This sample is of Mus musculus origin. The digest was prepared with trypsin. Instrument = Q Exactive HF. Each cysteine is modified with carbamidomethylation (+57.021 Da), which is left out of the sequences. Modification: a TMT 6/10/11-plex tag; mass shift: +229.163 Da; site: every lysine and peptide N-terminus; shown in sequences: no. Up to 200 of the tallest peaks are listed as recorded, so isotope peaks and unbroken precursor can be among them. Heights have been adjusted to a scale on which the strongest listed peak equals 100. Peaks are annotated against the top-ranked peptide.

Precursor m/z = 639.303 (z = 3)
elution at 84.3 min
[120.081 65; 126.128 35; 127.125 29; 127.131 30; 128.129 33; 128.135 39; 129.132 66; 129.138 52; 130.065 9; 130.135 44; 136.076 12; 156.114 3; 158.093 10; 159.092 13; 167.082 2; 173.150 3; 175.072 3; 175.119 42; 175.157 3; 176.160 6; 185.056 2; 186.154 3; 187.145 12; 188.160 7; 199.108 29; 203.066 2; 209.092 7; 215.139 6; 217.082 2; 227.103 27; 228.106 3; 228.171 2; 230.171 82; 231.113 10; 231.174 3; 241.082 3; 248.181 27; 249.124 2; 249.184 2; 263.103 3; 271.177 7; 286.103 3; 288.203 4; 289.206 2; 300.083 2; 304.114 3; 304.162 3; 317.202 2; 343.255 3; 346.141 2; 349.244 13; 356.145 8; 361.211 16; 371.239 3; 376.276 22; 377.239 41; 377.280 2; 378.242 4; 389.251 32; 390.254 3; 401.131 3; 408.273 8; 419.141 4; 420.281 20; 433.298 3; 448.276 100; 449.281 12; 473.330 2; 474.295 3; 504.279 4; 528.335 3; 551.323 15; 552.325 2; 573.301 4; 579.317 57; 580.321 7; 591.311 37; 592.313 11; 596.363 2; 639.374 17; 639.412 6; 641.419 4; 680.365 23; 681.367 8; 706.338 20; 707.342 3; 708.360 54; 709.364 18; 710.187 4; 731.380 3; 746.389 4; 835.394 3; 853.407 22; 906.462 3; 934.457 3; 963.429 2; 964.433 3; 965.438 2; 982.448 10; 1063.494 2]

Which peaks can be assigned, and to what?
120.081: imm F
126.128: tag reporter
127.125: tag reporter
127.131: tag reporter
128.129: tag reporter
128.135: tag reporter
129.132: tag reporter
129.138: tag reporter
130.135: tag reporter
158.093: y1-NH3
175.072: int DS-CO
175.119: y1
185.056: int DS-H2O
187.145: int TL-CO
199.108: int EP-CO
203.066: int DS
209.092: int EP-H2O
215.139: int TL
217.082: int DT
227.103: int EP
228.106: int EP isotope
230.171: tag ion
231.174: tag ion isotope
263.103: int FD
271.177: y2-NH3
286.103: int SDT-H2O
288.203: y2
304.114: int SDT
349.244: a1
356.145: int EPE
371.239: y3-H2O
377.239: b1
378.242: b1 isotope
389.251: y3
390.254: y3 isotope
419.141: int DSDT
420.281: a2
448.276: b2
449.281: b2 isotope
504.279: y4
551.323: a3
552.325: a3 isotope
573.301: y5-H2O
579.317: b3
580.321: b3 isotope
591.311: y5
592.313: y5 isotope
680.365: a4
681.367: a4 isotope
706.338: y6
707.342: y6 isotope
708.360: b4
709.364: b4 isotope
835.394: y7-H2O
853.407: y7
906.462: a6
934.457: b6
964.433: y8-H2O
965.438: y8-H2O isotope
982.448: y8
1063.494: b7

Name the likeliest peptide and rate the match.
FAMEPEEFDSDTLR
P(correct): 99%

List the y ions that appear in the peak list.
y1, y2, y3, y4, y5, y6, y7 and y8.

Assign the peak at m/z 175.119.
Ion: y1. m/z: 175.119. Corresponds to the last residue (R), charge 1+.

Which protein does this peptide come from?
Protein disulfide-isomerase A4 (Pdia4, P08003), residues 479 to 492.

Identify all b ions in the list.
b1, b2, b3, b4, b6 and b7.